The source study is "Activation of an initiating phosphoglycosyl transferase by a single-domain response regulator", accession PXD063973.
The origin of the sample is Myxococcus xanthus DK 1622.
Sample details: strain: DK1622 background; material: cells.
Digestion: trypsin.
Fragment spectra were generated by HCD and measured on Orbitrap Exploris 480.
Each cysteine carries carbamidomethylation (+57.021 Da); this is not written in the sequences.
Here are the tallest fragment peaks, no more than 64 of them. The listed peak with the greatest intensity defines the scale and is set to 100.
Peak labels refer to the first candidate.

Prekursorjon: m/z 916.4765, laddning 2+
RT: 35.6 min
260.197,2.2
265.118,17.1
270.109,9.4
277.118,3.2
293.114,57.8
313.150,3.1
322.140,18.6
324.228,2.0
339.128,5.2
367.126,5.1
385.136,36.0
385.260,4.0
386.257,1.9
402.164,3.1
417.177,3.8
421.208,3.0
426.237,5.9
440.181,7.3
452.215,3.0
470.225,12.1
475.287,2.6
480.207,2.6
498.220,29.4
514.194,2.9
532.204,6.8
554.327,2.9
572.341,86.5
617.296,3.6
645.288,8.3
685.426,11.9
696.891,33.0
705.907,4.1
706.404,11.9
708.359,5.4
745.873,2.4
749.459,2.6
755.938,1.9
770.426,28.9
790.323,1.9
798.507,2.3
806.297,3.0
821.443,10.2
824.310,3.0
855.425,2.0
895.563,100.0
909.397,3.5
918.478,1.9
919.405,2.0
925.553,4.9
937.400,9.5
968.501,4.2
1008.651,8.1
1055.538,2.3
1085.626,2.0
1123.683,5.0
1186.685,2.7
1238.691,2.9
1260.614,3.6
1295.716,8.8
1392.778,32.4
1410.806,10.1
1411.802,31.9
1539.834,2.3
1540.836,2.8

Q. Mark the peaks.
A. 260.20 is y2 +LK, 475.29 is y5 +GSA, 572.34 is y6 +P, 685.43 is y7 +I, 798.51 is y8 +I, 895.56 is y9 +P, 1008.65 is y10 +I, 1123.68 is y11 +D, 1238.69 is y12 +D, 1295.72 is y13 +G, 1392.78 is y14 +P, 696.89 is y14(2+), 1539.83 is y15 +F, 770.43 is y15(2+), 293.11 is b2 +YE, 440.18 is b3 +F, 824.31 is b7, 937.40 is b8 +I, 1260.61 is b11 +PII, 554.33 is y6-H2O, 806.30 is b7-H2O, 265.12 is a2, 909.40 is a8, 270.11 is int(PGD), 277.12 is int(EF), 313.15 is int(PGSA), 324.23 is int(IPI), 385.14 is int(PGDD), 417.18 is int(FPGD), 426.24 is int(PGSAL), 498.22 is int(PGDDI), 1540.84 is y15 13C

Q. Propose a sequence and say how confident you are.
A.
1. YEFPGDDIPIIPGSALK, 99%

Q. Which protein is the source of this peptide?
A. Elongation factor Tu 2 (tuf2, Q1D776), residues 161 to 177 (shared; other genes: 1).

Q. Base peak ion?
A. At m/z 895.563 the ion is y9, which denotes the last 9 residues (PIIPGSALK), charge 1+.